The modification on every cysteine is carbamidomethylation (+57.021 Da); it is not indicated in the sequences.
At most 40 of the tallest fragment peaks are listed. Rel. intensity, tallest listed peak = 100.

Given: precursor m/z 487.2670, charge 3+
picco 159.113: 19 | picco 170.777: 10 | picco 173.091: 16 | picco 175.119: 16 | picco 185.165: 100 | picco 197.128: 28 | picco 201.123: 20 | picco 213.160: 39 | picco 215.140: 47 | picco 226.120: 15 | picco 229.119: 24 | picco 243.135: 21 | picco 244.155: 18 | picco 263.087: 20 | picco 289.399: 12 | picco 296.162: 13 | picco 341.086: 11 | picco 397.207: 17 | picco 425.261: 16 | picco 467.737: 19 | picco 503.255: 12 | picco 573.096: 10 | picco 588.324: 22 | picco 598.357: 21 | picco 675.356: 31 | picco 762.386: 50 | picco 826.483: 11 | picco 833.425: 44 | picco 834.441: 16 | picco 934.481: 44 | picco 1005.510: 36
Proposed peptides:
1. LVELATASSYLHR (prob. 0.99)
Formula: C65H106N18O20
Precursor mass error: -2.7 ppm
Share of listed intensity explained: 72%
Bonds covered: 9 of 12
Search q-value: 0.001
Observed mass: 1458.779 Da
Peak annotations: 173.091: internal-AT; 175.119: y1+; 185.165: a2+; 201.123: internal-VE-CO; 213.160: b2+; 215.140: internal-EL-CO; 229.119: internal-VE; 243.135: internal-EL; 425.261: y3+; 467.737: y8++; 503.255: y9++; 588.324: y4+; 675.356: y5+; 762.386: y6+; 833.425: y7+; 934.481: y8+; 1005.510: y9+

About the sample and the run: Species listed for the study: Ramazzottius varieornatus and Hypsibius exemplaris. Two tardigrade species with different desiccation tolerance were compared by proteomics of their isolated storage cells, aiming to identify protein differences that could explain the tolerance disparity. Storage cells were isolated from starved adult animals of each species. The protease used was trypsin. Fragmentation was carried out by HCD, with Orbitrap Exploris 480 as the instrument.